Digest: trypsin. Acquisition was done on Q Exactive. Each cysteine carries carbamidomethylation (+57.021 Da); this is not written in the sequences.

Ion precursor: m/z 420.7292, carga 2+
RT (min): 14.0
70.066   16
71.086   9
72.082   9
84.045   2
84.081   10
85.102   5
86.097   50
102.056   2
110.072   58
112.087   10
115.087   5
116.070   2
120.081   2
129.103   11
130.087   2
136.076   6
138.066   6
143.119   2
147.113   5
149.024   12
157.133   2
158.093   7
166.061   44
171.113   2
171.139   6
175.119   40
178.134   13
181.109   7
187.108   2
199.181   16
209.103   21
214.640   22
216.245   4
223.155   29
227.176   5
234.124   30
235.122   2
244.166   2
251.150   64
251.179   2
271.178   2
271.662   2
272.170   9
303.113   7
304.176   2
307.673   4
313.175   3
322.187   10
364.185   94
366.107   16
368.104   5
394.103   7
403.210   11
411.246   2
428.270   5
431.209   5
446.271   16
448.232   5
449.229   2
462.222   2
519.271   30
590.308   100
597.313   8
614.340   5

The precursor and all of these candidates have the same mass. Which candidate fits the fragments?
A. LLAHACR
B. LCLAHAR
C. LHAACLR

C, which is LHAACLR.

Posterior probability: 99%
Fragment annotation: {"86.097": "imm L/I", "110.072": "imm H", "112.087": "imm R-NH3", "158.093": "y1-NH3", "175.119": "y1", "181.109": "int. HA-CO", "209.103": "int. HA", "223.155": "a2", "251.150": "b2", "271.178": "y2-NH3", "303.113": "int. AAC", "304.176": "b3-H2O", "322.187": "b3", "364.185": "y6++", "431.209": "y3-NH3", "448.232": "y3", "519.271": "y4", "590.308": "y5"}